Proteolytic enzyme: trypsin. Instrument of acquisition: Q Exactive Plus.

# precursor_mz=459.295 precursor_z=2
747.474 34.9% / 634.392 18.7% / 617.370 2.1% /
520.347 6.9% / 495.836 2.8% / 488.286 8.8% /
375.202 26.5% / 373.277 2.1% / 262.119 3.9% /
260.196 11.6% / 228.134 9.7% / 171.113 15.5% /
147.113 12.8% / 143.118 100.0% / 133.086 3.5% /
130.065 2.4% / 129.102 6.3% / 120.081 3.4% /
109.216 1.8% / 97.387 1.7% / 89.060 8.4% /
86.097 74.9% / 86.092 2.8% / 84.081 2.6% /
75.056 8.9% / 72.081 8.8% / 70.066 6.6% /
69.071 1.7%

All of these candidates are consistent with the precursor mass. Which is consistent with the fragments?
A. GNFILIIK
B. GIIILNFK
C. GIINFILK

GIINFILK, listed as C. A count of matched b and y ions gives 3 for A, 4 for B and 7 for C.

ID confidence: very high
Identified fragments: 84.081 K-17 immonium, 86.097 L/I immonium, 120.081 F immonium, 129.102 y1-18, 143.118 a2, 147.113 y1, 171.113 b2, 228.134 internal IN, 260.196 y2, 262.119 internal NF, 373.277 y3, 375.202 internal INF, 488.286 internal IINF, 520.347 y4, 617.370 y5-17, 634.392 y5, 747.474 y6